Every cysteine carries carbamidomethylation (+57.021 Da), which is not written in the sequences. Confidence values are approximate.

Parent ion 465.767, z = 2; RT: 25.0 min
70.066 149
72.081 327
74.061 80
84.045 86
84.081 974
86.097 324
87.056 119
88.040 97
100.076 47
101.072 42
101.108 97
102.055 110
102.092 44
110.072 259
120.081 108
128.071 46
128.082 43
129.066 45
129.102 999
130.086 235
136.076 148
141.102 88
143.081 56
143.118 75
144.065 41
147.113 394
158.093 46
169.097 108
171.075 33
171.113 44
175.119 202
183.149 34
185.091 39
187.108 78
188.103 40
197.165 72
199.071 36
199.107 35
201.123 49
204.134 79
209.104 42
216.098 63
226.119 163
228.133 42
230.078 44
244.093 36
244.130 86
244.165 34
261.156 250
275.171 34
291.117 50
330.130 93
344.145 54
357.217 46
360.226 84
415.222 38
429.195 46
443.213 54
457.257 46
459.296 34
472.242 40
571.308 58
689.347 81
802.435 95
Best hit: KLDDVVNK (prob. 99%)
Elemental formula: C40H71N11O14
Intensity explained: 61%
Bonds covered: 7 of 7
Stretches of unproven order: none
Peak annotations: 147.113 y1; 261.156 y2; 360.226 y3; 459.296 y4; 689.347 y6; 802.435 y7; 357.217 b3; 472.242 b4; 571.308 b5; 129.102 y1-H2O; 130.086 y1-NH3; 244.130 y2-NH3; 101.108 a1; 457.257 precursor-NH3++; 330.130 internal DDV; 344.145 internal LDD; 443.213 internal LDDV; 72.081 imm. V; 84.081 imm. K-NH3; 86.097 imm. L/I; 87.056 imm. N; 88.040 imm. D

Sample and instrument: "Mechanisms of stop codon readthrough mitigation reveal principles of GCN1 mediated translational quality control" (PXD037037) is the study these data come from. Organisms in this study: Caenorhabditis elegans and Homo sapiens. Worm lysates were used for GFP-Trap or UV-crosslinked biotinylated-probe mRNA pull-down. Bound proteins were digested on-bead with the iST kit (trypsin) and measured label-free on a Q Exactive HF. Proteolytic enzyme: trypsin. Fragmentation was carried out by HCD, with Q Exactive HF as the instrument.